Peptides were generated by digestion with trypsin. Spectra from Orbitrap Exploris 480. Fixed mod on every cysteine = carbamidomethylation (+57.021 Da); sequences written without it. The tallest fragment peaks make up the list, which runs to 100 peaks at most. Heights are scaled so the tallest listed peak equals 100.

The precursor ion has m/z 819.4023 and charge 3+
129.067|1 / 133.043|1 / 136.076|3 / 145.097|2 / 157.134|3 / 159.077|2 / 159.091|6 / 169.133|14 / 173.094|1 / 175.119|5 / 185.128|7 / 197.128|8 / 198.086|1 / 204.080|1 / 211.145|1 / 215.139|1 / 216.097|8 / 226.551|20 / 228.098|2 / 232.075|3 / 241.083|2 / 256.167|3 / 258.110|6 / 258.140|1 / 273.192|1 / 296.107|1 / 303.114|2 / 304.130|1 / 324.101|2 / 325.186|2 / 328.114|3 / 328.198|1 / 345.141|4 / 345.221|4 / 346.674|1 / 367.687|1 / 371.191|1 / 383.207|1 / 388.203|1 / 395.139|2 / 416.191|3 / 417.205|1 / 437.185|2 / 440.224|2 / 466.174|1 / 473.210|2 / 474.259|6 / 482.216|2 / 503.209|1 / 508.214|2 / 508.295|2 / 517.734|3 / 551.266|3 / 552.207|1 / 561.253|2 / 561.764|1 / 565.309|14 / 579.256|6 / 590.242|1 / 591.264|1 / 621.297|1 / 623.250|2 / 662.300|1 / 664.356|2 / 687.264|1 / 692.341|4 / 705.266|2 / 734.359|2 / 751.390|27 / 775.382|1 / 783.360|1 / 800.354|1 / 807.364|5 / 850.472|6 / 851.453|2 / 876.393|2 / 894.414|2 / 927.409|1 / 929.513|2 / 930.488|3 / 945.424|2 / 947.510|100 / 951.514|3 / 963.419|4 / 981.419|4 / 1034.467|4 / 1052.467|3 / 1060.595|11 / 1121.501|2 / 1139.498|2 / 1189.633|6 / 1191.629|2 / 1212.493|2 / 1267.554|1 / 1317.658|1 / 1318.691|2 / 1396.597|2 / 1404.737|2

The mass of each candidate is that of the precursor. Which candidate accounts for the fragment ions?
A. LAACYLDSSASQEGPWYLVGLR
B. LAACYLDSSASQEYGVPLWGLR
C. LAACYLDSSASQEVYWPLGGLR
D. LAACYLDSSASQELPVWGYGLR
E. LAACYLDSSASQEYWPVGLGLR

Chosen: D (LAACYLDSSASQELPVWGYGLR). b and y ion matches: 17 for A, 17 for B, 17 for C, 23 for D and 17 for E.

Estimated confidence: firm, 99%
Peak assignments: 175.119 is y1; 345.221 is y3; 508.295 is y4; 565.309 is y5; 751.390 is y6; 850.472 is y7; 947.510 is y8; 474.259 is y8++; 1060.595 is y9; 1189.633 is y10; 1404.737 is y12; 185.128 is b2; 256.167 is b3; 416.191 is b4; 579.256 is b5; 692.341 is b6; 807.364 is b7; 894.414 is b8; 981.419 is b9; 1052.467 is b10; 1139.498 is b11; 1267.554 is b12; 1396.597 is b13; 328.198 is y3-NH3; 734.359 is y6-NH3; 367.687 is y6-NH3++; 930.488 is y8-NH3; 561.253 is b5-H2O; 876.393 is b8-H2O; 963.419 is b9-H2O; 1034.467 is b10-H2O; 1121.501 is b11-H2O; 157.134 is a2; 388.203 is a4; 551.266 is a5; 159.077 is int SA; 169.133 is int PV-CO; 197.128 is int PV; 198.086 is int SQ-H2O; 204.080 is int AC-CO; 211.145 is int LP; 216.097 is int SQ; 232.075 is int AC; 258.110 is int QE; 296.107 is int CY-CO; 303.114 is int AAC; 324.101 is int CY; 345.141 is int SQE; 371.191 is int QEL; 383.207 is int PVW; 395.139 is int ACY; 437.185 is int CYL; 466.174 is int AACY; 133.043 is imm(C(cam)); 136.076 is imm(Y); 159.091 is imm(W)